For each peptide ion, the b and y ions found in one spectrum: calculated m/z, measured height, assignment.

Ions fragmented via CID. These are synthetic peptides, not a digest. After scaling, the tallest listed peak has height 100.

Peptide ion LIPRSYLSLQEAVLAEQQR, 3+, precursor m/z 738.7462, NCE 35
227.175 2 b2
284.184 2 b5++
303.178 14 y2
372.704 2 y6++
422.238 2 y7++
431.236 30 y3
522.316 3 b9++
560.279 77 y4
567.361 1 b5
586.345 8 b10++
631.316 86 y5
642.849 6 y11++
650.867 13 b11++
686.385 55 b12++
730.425 15 b6
742.907 1 y13++
744.400 17 y6
792.461 100 b14++
824.439 2 y14++
827.980 98 b15++
843.468 25 y7
867.955 1 y15++
892.501 48 b16++
914.505 10 y8
946.005 5 y16++
956.531 39 b17++
994.532 19 y17++
1020.560 30 b18++
1043.548 6 y9
1171.607 4 y10
1371.723 2 y12
1470.832 2 b13

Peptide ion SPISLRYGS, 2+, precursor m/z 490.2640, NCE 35
163.071 1 y2
185.092 12 b2
298.176 21 b3
326.135 7 y3
327.700 2 b6++
341.680 3 y6++
385.208 13 b4
398.222 21 y7++
409.232 7 b7++
437.743 21 b8++
446.748 30 y8++
482.236 55 y4
498.292 2 b5
595.320 34 y5
654.393 16 b6
682.352 100 y6
795.436 32 y7
817.457 5 b7
874.478 3 b8

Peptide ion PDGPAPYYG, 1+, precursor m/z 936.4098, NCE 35
270.108 2 b3
367.161 2 b4
402.166 3 y3
438.198 49 b5
499.219 100 y4
535.251 5 b6
570.256 4 y5
667.309 24 y6
698.314 75 b7
724.330 67 y7
839.357 8 y8
861.378 100 b8

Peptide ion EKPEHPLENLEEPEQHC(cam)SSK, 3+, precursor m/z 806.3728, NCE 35
321.177 2 y3
355.198 2 b3
481.208 7 y4
484.240 2 b4
486.714 32 y8++
551.235 8 y9++
594.306 2 b10++
615.756 2 y10++
618.266 6 y5
621.299 5 b5
658.828 5 b11++
672.298 2 y11++
723.349 12 b12++
729.320 6 y12++
746.325 5 y6
771.875 2 b13++
793.841 7 y13++
836.397 3 b14++
850.383 2 y14++
875.368 3 y7
898.910 41 y15++
900.426 9 b15++
960.479 5 b8
967.439 16 y16++
968.955 4 b16++
972.420 40 y8
1031.960 3 y17++
1074.521 2 b9
1080.487 100 y18++
1101.463 11 y9
1136.003 3 b19++
1230.505 6 y10
1316.648 5 b11
1445.691 5 b12

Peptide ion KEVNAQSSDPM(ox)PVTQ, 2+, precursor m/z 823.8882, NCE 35
248.124 11 y2
357.213 4 b3
444.245 46 y4
471.256 1 b4
542.293 12 b5
591.281 2 y5
602.269 2 b11++
650.796 2 b12++
670.352 37 b6
688.333 83 y6
700.330 25 b13++
750.854 43 b14++
757.384 13 b7
803.360 26 y7
844.416 16 b8
890.392 11 y8
959.443 100 b9
977.424 37 y9
1105.483 12 y10
1176.520 6 y11
1203.531 81 b11
1290.563 9 y12
1389.631 2 y13
1399.652 52 b13
1500.700 5 b14

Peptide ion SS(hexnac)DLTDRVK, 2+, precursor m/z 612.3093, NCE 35
246.181 2 y2
309.682 3 y5++
366.224 19 y6++
378.151 2 b2
402.282 100 y3
423.738 23 y7++
489.722 7 b7++
493.178 18 b3
517.309 16 y4
539.257 6 b8++
568.793 13 y8++
606.262 2 b4
618.357 19 y5
731.441 57 y6
822.336 10 b6
846.468 32 y7
978.437 6 b7
1077.506 28 b8

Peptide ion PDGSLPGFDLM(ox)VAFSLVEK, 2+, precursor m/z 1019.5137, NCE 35
357.140 2 b4
375.224 1 y3
470.225 9 b5
488.308 1 y4
567.277 1 b6
575.340 5 y5
722.408 6 y6
771.367 3 b8
784.905 27 y14++
793.445 8 y7
841.447 7 y15++
884.963 2 y16++
886.394 6 b9
892.514 6 y8
913.474 4 y17++
999.478 2 b10
1039.549 4 y9
1146.514 2 b11
1152.633 10 y10
1245.582 4 b12
1267.660 12 y11
1316.619 6 b13
1414.729 4 y12
1463.688 2 b14
1471.750 5 y13
1550.720 4 b15
1568.803 100 y14
1663.804 2 b16
1681.887 3 y15
1762.872 1 b17

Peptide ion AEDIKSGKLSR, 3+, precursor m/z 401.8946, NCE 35
201.087 14 b2
262.151 2 y2
316.114 4 b3
324.195 37 y6++
375.235 9 y3
388.243 8 y7++
444.785 27 y8++
502.298 100 y9++
503.330 67 y4
560.352 1 y5
566.820 25 y10++
647.383 5 y6

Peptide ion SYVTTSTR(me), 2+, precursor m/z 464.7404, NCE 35
189.135 1 y1
251.103 63 b2
290.182 6 y2
339.693 8 y6++
350.171 47 b3
377.214 19 y3
421.224 1 y7++
451.219 15 b4
478.262 26 y4
552.266 6 b5
579.310 96 y5
639.298 2 b6
678.378 100 y6

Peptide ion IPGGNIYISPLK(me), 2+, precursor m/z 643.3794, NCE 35
371.265 2 y3
439.230 4 b5
458.297 7 y4
552.314 2 b6
571.381 5 y5
586.837 100 y11++
715.377 2 b7
734.445 16 y6
828.461 1 b8
847.529 4 y7
961.572 2 y8
1018.593 2 y9
1075.615 11 y10
1172.667 3 y11

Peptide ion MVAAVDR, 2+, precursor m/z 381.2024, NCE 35
175.119 7 y1
231.116 40 b2
266.148 2 y5++
290.146 2 y2
302.153 8 b3
315.682 2 y6++
373.190 55 b4
389.214 7 y3
460.251 11 y4
472.259 2 b5
531.289 100 y5
587.286 21 b6
630.357 7 y6

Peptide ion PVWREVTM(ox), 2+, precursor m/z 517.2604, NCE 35
166.053 20 y1
197.128 20 b2
267.101 28 y2
334.679 1 b5++
366.169 2 y3
383.208 4 b3
384.214 5 b6++
419.200 2 y6++
434.737 13 b7++
468.734 3 y7++
495.212 7 y4
539.309 5 b4
651.313 13 y5
668.352 6 b5
767.420 52 b6
837.392 100 y6
868.468 51 b7
936.461 9 y7

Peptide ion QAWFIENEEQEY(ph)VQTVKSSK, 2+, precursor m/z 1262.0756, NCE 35
386.182 10 b3
449.272 70 y4
548.340 42 y5
646.335 2 b5
649.388 66 y6
753.348 9 y12++
775.377 8 b6
777.446 67 y7
817.869 8 y13++
874.891 33 y14++
876.515 65 y8
889.420 11 b7
939.412 10 y15++
995.954 73 y16++
1018.463 7 b8
1069.488 100 y17++
1101.991 26 b17++
1119.545 73 y9
1145.507 16 b18++
1147.505 9 b9
1162.528 54 y18++
1189.023 24 b19++
1198.046 25 y19++
1248.587 14 y10
1275.564 3 b10
1376.646 14 y11
1404.607 2 b11
1505.688 30 y12
1634.731 25 y13
1746.705 6 b13
1748.774 59 y14
1874.763 2 b14
1877.816 53 y15
1990.901 19 y16